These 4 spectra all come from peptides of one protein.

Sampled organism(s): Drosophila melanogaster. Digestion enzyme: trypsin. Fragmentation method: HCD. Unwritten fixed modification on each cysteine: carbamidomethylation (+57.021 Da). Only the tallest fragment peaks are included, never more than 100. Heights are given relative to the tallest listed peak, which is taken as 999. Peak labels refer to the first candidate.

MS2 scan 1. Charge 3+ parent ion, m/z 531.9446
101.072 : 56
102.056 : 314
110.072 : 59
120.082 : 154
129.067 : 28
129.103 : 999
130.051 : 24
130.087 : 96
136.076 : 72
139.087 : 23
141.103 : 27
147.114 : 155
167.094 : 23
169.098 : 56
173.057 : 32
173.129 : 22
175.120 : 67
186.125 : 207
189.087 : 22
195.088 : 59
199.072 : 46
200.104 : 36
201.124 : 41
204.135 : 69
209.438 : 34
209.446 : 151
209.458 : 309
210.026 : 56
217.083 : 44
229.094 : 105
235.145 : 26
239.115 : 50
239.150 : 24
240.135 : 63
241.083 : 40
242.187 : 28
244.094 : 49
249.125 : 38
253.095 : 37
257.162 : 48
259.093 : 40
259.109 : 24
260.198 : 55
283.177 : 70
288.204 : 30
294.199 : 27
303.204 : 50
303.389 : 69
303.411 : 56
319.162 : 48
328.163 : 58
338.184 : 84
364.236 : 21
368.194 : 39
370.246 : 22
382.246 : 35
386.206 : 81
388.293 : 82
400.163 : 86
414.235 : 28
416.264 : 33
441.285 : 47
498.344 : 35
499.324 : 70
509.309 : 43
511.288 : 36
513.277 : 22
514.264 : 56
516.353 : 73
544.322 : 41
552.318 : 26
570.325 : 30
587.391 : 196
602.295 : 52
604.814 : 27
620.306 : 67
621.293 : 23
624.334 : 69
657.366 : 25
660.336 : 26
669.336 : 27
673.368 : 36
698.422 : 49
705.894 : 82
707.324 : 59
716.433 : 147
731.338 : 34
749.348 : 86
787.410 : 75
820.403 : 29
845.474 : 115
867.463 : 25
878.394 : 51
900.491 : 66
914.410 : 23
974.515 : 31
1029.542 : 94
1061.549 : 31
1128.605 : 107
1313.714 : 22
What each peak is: 147.114 = y1 +K, 260.198 = y2 +L, 388.293 = y3 +K, 516.353 = y4 +Q, 587.391 = y5 +A, 294.199 = y5++, 716.433 = y6 +E, 845.474 = y7 +E, 974.515 = y8 +E, 1061.549 = y9 +S, 604.814 = y10++ +F, 669.336 = y11++ +E, 129.067 = b2 +AG, 257.162 = b3 +K, 386.206 = b4 +E, 620.306 = b6 +FS, 749.348 = b7 +E, 878.394 = b8 +E, 129.103 = y1-H2O, 130.087 = y1-NH3, 242.187 = y2-H2O, 498.344 = y4-H2O, 499.324 = y4-NH3, 698.422 = y6-H2O, 414.235 = y7-H2O++, 660.336 = y11-H2O++, 239.150 = b3-H2O, 240.135 = b3-NH3, 368.194 = b4-H2O, 602.295 = b6-H2O, 731.338 = b7-H2O, 101.072 = a2, 370.246 = QKL internal, 441.285 = AQKL internal, 102.056 = E immonium, 120.082 = F immonium
Sequences that fit:
1. AGKEFSEEEAQKLK [near certain]
Probable co-eluting peptide: GKPGKVEINEQQLR [z=3] - 175.120 = y1, 186.125 = b2, 283.177 = b3, 288.204 = y2, 416.264 = y3, 544.322 = y4, 673.368 = y5, 787.410 = y6, 900.491 = y7, 1029.542 = y8, 1128.605 = y9

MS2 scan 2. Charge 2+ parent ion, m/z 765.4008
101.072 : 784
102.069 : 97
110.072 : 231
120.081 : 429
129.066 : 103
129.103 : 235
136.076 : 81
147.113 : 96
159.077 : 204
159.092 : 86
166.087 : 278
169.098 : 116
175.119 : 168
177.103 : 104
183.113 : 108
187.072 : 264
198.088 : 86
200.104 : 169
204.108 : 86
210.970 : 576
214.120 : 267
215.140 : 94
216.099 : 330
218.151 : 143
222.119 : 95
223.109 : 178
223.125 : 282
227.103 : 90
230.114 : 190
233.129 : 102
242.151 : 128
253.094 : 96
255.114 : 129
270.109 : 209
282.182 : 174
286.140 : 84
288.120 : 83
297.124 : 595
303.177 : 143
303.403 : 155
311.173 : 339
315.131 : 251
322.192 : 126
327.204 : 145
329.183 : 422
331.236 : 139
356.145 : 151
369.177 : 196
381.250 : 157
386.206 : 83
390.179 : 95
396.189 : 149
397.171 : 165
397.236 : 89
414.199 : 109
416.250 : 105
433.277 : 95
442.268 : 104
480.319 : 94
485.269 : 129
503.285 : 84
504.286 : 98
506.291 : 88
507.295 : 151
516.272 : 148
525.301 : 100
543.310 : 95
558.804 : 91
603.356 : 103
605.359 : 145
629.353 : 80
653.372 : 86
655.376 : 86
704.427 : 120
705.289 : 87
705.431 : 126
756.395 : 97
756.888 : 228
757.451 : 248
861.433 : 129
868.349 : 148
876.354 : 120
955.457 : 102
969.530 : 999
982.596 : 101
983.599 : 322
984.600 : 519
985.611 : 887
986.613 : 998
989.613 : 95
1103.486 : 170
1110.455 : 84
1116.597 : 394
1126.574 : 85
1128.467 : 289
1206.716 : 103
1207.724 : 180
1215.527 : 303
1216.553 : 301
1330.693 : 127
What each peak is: 175.119 = y1 +R, 516.272 = y4 +HFG, 629.353 = y5 +L, 757.451 = y6 +K, 969.530 = y8 +PD, 485.269 = y8++, 1116.597 = y9 +F, 558.804 = y9++, 1330.693 = y11 +DV, 200.104 = b2 +QA, 315.131 = b3 +D, 414.199 = b4 +V, 297.124 = b3-H2O, 396.189 = b4-H2O, 397.171 = b4-NH3, 101.072 = a1, 386.206 = a4, 756.395 = precursor-H2O++, 756.888 = precursor-NH3++, 286.140 = ADV internal, 110.072 = H immonium, 120.081 = F immonium
Sequences that fit:
1. QADVFPDKLHFGR [near certain]

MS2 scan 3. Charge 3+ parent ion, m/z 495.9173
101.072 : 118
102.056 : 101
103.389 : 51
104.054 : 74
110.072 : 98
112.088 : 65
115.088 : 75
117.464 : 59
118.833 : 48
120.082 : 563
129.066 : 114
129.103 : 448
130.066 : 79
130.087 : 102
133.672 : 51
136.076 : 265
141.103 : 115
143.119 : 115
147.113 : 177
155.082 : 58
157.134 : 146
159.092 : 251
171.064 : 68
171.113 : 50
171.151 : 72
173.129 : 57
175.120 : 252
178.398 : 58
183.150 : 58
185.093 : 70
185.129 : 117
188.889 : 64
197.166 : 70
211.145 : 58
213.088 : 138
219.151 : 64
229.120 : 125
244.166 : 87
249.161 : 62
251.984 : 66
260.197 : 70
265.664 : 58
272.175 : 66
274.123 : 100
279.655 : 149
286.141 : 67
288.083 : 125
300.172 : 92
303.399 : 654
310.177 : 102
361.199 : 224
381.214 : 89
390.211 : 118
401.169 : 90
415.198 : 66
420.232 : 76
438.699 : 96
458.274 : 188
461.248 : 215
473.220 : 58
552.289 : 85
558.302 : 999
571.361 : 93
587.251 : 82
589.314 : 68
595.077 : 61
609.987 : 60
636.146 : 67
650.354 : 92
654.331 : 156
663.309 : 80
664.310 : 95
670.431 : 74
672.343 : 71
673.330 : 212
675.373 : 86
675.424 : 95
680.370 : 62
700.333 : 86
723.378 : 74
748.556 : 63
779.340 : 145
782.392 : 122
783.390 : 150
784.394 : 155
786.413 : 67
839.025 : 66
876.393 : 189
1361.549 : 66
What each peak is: 175.120 = y1 +R, 390.211 = y3 +NT, 461.248 = y4 +A, 558.302 = y5 +P, 279.655 = y5++, 673.330 = y6 +D, 786.413 = y7 +I, 300.172 = b2 +LW, 415.198 = b3 +D, 587.251 = b5 +DG, 700.333 = b6 +I, 272.175 = a2, 672.343 = a6, 286.141 = DGI internal, 288.083 = DDG internal, 401.169 = DDGI internal, 112.088 = R-NH3 immonium, 159.092 = W immonium
Sequences that fit:
1. LWDDGIIDPANTR [near certain]

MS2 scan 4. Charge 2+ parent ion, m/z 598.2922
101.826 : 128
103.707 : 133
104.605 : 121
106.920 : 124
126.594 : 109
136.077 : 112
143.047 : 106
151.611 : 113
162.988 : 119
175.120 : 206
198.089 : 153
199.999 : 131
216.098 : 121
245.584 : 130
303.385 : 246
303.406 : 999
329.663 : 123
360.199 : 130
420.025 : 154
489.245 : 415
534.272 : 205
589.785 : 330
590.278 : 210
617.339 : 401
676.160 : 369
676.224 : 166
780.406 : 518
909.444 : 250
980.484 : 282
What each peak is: 175.120 = y1 +R, 360.199 = y3 +NA, 489.245 = y4 +E, 617.339 = y5 +K, 780.406 = y6 +Y, 909.444 = y7 +E, 980.484 = y8 +A, 216.098 = b2 +QS, 198.089 = b2-H2O, 589.785 = precursor-NH3++, 136.077 = Y immonium
Sequences that fit:
1. QSAEYKENAR [near certain]

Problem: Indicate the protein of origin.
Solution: Probable methylcrotonoyl-CoA carboxylase beta chain, mitochondrial (Mccc2, Q9V9A7).

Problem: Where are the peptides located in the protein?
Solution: QSAEYKENAR (37-46), QADVFPDKLHFGR (180-192), AGKEFSEEEAQKLK (508-521), LWDDGIIDPANTR (541-553).

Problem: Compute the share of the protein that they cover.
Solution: Residues covered: 50; residues in the protein: 578; coverage: 9%.